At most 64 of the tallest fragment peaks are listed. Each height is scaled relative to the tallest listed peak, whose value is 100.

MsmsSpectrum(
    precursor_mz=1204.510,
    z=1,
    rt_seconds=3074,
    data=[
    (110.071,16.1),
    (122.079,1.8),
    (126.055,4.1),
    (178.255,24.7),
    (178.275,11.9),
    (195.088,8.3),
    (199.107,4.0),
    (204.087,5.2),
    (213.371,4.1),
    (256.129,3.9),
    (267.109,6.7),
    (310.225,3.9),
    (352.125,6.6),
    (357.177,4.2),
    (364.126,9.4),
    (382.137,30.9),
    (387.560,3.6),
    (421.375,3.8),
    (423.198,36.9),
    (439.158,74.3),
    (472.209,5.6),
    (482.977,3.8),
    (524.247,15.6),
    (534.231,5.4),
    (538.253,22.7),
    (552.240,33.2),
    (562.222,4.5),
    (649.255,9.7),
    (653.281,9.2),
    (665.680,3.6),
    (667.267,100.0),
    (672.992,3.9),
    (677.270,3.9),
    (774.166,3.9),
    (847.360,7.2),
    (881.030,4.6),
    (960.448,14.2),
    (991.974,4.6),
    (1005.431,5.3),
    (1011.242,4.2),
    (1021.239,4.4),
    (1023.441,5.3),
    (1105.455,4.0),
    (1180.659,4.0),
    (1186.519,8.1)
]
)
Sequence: DEHGIDPTGTY
How sure: 99%
Modifications: none; Chemical formula: C51H73N13O21; Bonds covered: 6 of 10; Stretches of unproven order: D1-E2, P7-T10
Fragment matches: y5 538.25, y6 +D 653.28, y9 +HGI 960.45, b3 +DEH 382.14, b4 +G 439.16, b5 +I 552.24, b6 +D 667.27, b10 1023.44, b5-H2O 534.23, b6-H2O 649.26, b8-H2O 847.36, b10-H2O 1005.43, a5 524.25, internal HG 195.09, internal PT 199.11, internal PTG 256.13, internal EH 267.11, internal PTGT 357.18, internal HGID 423.20, immonium H 110.07

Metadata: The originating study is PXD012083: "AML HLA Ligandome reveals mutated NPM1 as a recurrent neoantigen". Biological source: Homo sapiens. Sample conditions: clinical group: acute myeloid leukemia; extract: HLA-bound peptides (immunoprecipitation). No digest: the peptides were measured without adding a protease. Fragmentation method: HCD.